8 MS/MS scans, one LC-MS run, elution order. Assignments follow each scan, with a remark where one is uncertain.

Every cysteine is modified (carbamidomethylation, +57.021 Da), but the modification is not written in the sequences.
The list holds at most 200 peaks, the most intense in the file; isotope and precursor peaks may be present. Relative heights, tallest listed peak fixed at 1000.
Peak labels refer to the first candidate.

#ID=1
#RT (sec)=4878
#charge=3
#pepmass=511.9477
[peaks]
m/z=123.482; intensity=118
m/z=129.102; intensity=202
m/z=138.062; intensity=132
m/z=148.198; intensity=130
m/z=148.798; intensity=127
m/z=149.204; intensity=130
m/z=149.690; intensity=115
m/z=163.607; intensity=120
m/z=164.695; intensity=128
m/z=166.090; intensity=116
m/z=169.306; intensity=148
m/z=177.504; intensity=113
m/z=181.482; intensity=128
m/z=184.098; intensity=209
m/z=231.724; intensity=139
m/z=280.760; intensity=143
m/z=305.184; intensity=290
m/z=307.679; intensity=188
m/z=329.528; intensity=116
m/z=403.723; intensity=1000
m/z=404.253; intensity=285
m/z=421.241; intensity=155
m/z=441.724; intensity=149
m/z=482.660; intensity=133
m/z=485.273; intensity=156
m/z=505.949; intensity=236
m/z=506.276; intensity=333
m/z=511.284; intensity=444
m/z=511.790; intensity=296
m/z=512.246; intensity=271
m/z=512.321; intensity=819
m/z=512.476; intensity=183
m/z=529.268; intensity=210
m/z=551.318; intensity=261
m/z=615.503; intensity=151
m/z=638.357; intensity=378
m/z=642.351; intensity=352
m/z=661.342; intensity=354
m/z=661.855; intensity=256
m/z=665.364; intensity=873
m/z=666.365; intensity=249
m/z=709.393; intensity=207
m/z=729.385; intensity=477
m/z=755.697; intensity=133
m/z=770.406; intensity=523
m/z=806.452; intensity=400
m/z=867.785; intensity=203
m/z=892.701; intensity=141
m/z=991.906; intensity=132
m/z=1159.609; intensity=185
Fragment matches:
305.184	y3
404.253	y4
551.318	y5
665.364	y6
485.273	b4
770.406	b6
129.102	y1-H2O
505.949	precursor-H2O(3+)
506.276	precursor-NH3(3+)
666.365	y6 isotope
Top candidate: KNIEK[Succinyl]GVNFVASK
P(correct): 98%
Calculated monoisotopic mass: 1532.8199 Da
Cleavages seen: 6 of 12
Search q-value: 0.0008
Observed mass: 1532.821 Da

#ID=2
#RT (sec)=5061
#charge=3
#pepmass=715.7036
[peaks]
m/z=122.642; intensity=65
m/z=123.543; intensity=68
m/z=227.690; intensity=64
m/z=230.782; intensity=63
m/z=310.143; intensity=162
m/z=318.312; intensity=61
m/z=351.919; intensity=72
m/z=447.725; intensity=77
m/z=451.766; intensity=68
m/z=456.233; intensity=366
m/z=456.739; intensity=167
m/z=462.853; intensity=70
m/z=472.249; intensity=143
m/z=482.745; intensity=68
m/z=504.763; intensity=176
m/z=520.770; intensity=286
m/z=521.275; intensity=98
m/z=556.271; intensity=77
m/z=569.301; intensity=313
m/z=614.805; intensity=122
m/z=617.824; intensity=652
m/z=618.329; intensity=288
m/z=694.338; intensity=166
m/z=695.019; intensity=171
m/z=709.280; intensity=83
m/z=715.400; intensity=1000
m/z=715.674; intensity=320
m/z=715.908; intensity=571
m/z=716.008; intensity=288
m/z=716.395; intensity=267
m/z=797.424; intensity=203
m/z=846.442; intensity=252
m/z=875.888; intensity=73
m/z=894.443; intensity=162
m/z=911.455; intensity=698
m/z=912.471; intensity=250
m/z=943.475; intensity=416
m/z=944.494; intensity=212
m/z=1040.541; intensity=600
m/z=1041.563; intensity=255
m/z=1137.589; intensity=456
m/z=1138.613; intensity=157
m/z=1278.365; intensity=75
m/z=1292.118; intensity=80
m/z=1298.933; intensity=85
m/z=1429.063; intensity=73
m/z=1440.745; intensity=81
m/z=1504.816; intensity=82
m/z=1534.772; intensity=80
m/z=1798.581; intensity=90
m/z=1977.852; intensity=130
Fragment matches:
846.442	y7
943.475	y8
472.249	y8(2+)
1040.541	y9
520.770	y9(2+)
1137.589	y10
569.301	y10(2+)
617.824	y11(2+)
556.271	b6
797.424	b8
911.455	b9
894.443	b9-NH3
521.275	y9(2+) isotope
618.329	y11(2+) isotope
Top candidate: APTASQLQNPPPPPSTTK[Succinyl]GR
P(correct): 90%
Calculated monoisotopic mass: 2144.0862 Da
Cleavages seen: 7 of 19
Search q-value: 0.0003
Observed mass: 2144.089 Da

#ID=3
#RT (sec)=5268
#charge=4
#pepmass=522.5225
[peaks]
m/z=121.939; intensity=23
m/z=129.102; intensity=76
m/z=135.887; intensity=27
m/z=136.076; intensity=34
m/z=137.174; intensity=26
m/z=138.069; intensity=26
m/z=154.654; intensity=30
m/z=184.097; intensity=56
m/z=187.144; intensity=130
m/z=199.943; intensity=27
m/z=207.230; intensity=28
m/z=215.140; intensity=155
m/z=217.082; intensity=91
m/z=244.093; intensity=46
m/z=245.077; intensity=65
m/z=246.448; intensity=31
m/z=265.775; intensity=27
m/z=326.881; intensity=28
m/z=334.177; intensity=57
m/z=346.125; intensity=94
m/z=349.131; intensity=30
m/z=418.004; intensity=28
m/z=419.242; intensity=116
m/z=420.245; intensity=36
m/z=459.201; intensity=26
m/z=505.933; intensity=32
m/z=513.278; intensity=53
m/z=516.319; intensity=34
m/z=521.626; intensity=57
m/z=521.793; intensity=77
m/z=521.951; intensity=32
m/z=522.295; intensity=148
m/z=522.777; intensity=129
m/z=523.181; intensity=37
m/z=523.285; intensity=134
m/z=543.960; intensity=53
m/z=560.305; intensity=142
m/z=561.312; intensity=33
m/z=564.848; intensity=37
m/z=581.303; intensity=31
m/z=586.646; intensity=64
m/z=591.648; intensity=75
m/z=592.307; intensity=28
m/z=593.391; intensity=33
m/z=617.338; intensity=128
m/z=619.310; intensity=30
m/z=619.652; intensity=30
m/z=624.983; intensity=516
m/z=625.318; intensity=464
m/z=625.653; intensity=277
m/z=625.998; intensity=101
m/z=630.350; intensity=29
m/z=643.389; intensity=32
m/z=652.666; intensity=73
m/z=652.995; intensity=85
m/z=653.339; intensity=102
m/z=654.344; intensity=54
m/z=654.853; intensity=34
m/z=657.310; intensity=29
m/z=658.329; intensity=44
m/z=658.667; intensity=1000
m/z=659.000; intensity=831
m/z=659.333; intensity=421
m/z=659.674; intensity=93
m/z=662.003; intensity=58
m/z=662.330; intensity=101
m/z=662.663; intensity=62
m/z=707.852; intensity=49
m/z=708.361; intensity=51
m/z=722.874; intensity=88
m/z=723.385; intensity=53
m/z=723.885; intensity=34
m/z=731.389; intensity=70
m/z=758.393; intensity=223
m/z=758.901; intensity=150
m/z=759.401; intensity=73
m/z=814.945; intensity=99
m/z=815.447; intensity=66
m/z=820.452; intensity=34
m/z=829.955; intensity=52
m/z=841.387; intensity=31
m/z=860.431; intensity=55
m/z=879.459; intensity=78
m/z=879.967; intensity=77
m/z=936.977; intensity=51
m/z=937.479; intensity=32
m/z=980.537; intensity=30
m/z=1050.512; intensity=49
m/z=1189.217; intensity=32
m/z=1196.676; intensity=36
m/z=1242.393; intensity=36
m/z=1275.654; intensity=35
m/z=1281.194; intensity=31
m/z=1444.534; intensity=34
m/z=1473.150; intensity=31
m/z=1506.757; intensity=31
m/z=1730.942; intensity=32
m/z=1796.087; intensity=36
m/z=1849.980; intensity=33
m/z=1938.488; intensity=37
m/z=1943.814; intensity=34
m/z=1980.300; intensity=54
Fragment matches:
560.305	y5
722.874	y11(2+)
758.393	y12(2+)
505.933	y12(3+)
814.945	y13(2+)
879.459	y14(2+)
586.646	y14(3+)
936.977	y15(2+)
624.983	y15(3+)
658.667	y16(3+)
215.140	b2
459.201	b4
129.102	y1-H2O
657.310	y6-H2O
187.144	a2
217.082	int TD
245.077	int DE
346.125	int TDE
136.076	immonium Y
561.312	y5 isotope
625.318	y15(3+) isotope
625.653	y15(3+) 2nd isotope
659.000	y16(3+) isotope
659.333	y16(3+) 2nd isotope
659.674	y16(3+) 3rd isotope
758.901	y12(2+) isotope
759.401	y12(2+) 2nd isotope
815.447	y13(2+) isotope
879.967	y14(2+) isotope
937.479	y15(2+) isotope
Top candidate: ITDEIAHLKYK[Succinyl]DPQSTK
P(correct): 55%
Other contenders: ITDEIAHLK[Succinyl]YKDPQSTK, probability 35%
Observed mass: 2086.061 Da

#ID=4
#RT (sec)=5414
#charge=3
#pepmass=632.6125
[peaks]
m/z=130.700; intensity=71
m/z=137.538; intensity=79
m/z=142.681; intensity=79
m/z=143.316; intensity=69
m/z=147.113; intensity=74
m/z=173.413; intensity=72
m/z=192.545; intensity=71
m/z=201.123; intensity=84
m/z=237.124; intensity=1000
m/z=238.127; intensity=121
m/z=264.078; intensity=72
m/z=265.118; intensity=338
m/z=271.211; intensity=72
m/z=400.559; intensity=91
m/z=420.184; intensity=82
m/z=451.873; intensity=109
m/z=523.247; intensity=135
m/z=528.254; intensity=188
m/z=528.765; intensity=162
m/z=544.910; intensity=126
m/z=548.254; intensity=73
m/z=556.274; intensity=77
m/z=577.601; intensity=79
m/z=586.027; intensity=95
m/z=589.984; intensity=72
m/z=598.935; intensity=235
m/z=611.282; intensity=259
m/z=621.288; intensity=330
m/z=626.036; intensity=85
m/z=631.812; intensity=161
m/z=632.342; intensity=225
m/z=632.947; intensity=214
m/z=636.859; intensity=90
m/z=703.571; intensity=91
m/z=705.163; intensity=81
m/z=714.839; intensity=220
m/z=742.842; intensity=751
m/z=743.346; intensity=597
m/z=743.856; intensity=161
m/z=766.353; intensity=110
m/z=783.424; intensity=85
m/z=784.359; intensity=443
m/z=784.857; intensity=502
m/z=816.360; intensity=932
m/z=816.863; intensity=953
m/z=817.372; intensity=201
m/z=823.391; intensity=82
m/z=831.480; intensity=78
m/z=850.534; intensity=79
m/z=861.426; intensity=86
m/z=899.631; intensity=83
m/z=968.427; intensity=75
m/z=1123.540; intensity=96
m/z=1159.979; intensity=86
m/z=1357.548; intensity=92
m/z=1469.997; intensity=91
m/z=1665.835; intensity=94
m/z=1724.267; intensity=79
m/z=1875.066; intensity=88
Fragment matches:
147.113	y1
861.426	y7
528.254	y9(2+)
621.288	y10(2+)
742.842	y12(2+)
816.360	y13(2+)
265.118	b2
784.359	y13-CH4SO(2+)
237.124	a2
611.282	precursor-CH4SO(3+)
238.127	a2 isotope
743.346	y12(2+) isotope
784.857	y13-CH4SO(2+) isotope
816.863	y13(2+) isotope
817.372	y13(2+) 2nd isotope
Top candidate: TYM[Oxidation]GWWGHM[Oxidation]GGPK[Succinyl]QK
P(correct): 55%
Other contenders: TYM[Oxidation]GWWGHM[Oxidation]GGPKQK[Succinyl], probability 35%
Observed mass: 1894.816 Da

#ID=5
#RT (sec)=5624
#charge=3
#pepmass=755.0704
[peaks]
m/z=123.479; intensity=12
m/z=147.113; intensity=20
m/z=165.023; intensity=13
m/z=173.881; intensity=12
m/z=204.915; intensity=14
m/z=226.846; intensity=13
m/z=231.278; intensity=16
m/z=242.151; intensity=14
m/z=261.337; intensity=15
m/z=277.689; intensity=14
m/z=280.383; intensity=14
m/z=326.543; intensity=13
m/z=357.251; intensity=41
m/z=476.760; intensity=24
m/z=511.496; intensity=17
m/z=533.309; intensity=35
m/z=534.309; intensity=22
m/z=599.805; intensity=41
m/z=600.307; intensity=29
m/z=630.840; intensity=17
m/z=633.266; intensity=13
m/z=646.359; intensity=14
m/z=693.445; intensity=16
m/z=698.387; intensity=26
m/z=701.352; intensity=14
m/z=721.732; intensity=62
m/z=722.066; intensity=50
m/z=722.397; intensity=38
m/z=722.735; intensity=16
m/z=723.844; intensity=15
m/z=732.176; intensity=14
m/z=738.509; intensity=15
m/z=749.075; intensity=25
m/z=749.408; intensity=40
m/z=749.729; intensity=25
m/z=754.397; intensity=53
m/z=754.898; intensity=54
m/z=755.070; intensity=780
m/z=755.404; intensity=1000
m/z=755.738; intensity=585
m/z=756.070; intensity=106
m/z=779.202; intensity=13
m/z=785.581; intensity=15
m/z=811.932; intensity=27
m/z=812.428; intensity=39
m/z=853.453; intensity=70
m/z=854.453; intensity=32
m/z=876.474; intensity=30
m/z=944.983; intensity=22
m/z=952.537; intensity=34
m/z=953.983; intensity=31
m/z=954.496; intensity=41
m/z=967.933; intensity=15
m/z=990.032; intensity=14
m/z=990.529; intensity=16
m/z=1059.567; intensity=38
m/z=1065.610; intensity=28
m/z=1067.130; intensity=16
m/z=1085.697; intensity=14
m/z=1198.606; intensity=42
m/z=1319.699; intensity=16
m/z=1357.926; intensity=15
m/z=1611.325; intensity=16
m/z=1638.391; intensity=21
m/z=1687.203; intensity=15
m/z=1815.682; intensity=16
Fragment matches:
147.113	y1
357.251	y3
853.453	y8
1065.610	y10
533.309	y10(2+)
811.932	y15(2+)
990.032	y17(2+)
698.387	b6
1198.606	b10
599.805	b10(2+)
953.983	b17(2+)
944.983	b17-H2O(2+)
749.075	precursor-H2O(3+)
755.070	precursor(3+)
600.307	b10(2+) isotope
749.408	precursor-H2O(3+) isotope
755.404	precursor(3+) isotope
755.738	precursor(3+) 2nd isotope
756.070	precursor(3+) 3rd isotope
812.428	y15(2+) isotope
854.453	y8 isotope
990.529	y17(2+) isotope
Top candidate: GNLKK[Succinyl]GEELEIVGHNSTPLK
P(correct): 55%
Other contenders: GNLK[Succinyl]KGEELEIVGHNSTPLK, probability 35%
Observed mass: 2262.189 Da

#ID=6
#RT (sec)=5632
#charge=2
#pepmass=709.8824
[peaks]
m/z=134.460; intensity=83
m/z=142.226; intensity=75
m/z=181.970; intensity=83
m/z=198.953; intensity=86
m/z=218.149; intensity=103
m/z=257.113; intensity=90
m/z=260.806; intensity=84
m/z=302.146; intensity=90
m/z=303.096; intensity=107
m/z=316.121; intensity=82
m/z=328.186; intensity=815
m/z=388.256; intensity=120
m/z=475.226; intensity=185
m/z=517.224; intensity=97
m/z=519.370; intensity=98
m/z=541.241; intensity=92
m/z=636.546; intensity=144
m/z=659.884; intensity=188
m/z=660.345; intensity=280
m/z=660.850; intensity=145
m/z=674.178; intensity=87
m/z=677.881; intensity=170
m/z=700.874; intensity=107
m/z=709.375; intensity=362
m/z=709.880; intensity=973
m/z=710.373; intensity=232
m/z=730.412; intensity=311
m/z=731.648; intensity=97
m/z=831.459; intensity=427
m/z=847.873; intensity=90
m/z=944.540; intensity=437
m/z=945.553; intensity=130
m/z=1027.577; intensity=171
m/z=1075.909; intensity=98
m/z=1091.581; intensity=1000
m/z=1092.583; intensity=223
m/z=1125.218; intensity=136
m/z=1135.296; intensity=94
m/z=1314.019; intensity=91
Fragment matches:
218.149	y2
388.256	y4
730.412	y8
831.459	y9
944.540	y10
1091.581	y11
660.345	y12(2+)
328.186	b2
475.226	b3
1027.577	y11-CH4SO
677.881	precursor-CH4SO(2+)
700.874	precursor-H2O(2+)
709.880	precursor(2+)
660.850	y12(2+) isotope
1092.583	y11 isotope
Top candidate: VK[Succinyl]M[Oxidation]LTGDAVGIAK
P(correct): 99%
Calculated monoisotopic mass: 1417.7487 Da
Cleavages seen: 7 of 12
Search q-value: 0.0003
Observed mass: 1417.750 Da

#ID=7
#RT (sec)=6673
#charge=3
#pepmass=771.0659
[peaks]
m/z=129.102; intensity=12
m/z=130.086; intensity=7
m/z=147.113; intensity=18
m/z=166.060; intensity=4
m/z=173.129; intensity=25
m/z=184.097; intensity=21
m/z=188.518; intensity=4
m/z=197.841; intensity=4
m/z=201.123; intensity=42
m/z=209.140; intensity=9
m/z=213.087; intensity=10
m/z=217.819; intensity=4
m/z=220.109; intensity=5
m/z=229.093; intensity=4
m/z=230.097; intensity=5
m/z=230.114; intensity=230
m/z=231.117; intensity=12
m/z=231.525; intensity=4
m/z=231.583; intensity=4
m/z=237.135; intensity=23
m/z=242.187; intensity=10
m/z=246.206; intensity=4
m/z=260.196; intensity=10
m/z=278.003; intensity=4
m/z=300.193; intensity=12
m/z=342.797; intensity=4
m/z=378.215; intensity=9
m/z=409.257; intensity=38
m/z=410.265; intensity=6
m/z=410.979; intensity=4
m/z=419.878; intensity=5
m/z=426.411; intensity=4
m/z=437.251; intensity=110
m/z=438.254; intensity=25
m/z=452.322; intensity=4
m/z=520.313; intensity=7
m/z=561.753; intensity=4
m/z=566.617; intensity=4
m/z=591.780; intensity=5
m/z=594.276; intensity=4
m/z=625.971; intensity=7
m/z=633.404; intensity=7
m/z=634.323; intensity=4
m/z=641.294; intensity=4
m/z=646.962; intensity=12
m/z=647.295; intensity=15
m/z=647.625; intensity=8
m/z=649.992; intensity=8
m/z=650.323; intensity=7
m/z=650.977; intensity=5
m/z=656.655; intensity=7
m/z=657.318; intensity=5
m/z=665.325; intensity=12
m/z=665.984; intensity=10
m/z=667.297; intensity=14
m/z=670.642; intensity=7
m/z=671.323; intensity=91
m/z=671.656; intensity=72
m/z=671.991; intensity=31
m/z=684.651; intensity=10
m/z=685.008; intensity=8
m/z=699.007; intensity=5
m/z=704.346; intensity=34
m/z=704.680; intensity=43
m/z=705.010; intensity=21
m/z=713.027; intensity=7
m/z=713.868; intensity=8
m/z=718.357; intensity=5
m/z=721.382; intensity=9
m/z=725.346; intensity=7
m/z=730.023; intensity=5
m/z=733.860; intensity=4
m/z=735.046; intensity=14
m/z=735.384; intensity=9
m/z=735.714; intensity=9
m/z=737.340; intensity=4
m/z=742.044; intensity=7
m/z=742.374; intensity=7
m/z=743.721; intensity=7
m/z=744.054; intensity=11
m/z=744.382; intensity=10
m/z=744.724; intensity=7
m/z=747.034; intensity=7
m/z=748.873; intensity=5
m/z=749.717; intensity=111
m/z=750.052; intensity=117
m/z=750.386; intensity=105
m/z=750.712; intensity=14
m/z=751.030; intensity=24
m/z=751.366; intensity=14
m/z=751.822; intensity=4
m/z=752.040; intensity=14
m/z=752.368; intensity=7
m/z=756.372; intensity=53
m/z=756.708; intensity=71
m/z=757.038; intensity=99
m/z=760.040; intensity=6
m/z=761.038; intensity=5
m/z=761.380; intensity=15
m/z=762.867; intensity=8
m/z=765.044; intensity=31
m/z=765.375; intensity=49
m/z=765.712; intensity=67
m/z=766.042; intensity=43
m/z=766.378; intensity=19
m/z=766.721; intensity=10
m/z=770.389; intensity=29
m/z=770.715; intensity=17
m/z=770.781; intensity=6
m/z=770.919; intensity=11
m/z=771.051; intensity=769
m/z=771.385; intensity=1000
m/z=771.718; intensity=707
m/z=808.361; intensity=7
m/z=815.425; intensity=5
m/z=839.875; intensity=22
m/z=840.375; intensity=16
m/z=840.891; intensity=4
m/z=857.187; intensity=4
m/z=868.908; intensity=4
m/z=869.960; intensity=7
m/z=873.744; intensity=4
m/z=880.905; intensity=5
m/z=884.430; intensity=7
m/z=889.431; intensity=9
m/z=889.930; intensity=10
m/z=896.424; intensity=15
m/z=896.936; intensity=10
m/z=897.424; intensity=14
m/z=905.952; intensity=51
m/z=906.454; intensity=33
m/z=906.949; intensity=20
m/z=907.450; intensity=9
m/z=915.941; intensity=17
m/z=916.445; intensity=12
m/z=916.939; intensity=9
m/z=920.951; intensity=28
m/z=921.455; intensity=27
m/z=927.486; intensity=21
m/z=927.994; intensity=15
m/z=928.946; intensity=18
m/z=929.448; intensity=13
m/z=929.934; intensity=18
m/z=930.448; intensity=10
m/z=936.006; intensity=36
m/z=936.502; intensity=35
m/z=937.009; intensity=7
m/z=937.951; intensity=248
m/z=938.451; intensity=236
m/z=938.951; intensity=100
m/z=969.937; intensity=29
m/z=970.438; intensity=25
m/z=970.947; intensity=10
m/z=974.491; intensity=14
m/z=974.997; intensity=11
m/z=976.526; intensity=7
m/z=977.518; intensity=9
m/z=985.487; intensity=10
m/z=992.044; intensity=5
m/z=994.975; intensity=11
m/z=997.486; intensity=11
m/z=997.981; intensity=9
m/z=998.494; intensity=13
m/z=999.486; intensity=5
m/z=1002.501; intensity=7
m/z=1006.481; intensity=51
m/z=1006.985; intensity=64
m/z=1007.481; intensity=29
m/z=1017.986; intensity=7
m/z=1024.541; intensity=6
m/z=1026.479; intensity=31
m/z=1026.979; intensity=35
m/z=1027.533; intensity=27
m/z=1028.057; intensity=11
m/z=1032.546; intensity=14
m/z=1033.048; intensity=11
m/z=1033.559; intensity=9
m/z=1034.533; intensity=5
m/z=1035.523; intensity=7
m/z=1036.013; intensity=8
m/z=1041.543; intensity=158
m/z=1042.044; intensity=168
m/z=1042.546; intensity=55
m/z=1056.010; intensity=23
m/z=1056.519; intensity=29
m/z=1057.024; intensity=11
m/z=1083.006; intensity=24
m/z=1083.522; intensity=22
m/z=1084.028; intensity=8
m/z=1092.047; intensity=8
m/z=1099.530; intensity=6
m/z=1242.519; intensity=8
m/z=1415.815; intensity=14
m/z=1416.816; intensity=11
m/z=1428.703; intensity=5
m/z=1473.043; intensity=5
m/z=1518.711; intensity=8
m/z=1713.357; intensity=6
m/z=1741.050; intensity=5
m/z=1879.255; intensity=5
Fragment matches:
230.114	y2
1092.047	y19(2+)
242.187	b2
452.322	b4
927.486	b17(2+)
1041.543	b18(2+)
213.087	y2-NH3
1083.522	y19-NH3(2+)
1032.546	b18-H2O(2+)
667.297	int PPEDK[Succinyl]
231.117	y2 isotope
927.994	b17(2+) isotope
1033.048	b18-H2O(2+) isotope
1042.044	b18(2+) isotope
1042.546	b18(2+) 2nd isotope
1084.028	y19-NH3(2+) isotope
Top candidate: KIPLLGPTLEDHTPPEDK[Succinyl]PN
P(correct): 90%
Calculated monoisotopic mass: 2310.1743 Da
Cleavages seen: 5 of 19
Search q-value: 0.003
Observed mass: 2310.176 Da

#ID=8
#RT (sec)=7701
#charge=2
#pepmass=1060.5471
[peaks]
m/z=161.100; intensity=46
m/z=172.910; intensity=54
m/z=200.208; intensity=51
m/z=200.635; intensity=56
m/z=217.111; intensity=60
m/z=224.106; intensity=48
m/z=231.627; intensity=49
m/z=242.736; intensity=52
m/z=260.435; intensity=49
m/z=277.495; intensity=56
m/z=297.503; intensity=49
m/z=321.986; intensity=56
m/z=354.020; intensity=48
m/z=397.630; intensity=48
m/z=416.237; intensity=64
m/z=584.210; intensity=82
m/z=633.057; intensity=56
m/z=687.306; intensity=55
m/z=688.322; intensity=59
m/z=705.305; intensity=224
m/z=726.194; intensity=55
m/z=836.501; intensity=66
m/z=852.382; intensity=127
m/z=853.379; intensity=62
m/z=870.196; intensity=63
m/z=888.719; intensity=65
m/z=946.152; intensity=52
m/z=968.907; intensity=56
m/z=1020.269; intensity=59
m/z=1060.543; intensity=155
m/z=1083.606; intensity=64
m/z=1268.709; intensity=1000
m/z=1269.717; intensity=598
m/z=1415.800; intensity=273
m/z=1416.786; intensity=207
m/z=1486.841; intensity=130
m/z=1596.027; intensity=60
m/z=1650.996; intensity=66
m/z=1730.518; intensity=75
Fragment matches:
1268.709	y11
1415.800	y12
1486.841	y13
705.305	b6
852.382	b7
687.306	b6-H2O
1060.543	precursor(2+)
853.379	b7 isotope
1269.717	y11 isotope
Top candidate: ELEDFAFPDTPTIVKAVK[Succinyl]
P(correct): 30%
Other contenders: ELEDFAFPDTPTIVK[Succinyl]AVK, probability 30%; other, probability 40%
Observed mass: 2119.080 Da

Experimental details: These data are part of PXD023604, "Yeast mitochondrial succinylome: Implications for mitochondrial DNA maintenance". Material from Saccharomyces cerevisiae was analysed. Recorded for this sample: material: mitochondria (mitoplasts); genotype: wild type; extract: anti-succinyllysine enrichment. The enzyme used for digestion was trypsin. Run on LTQ Orbitrap Elite, fragmented with HCD.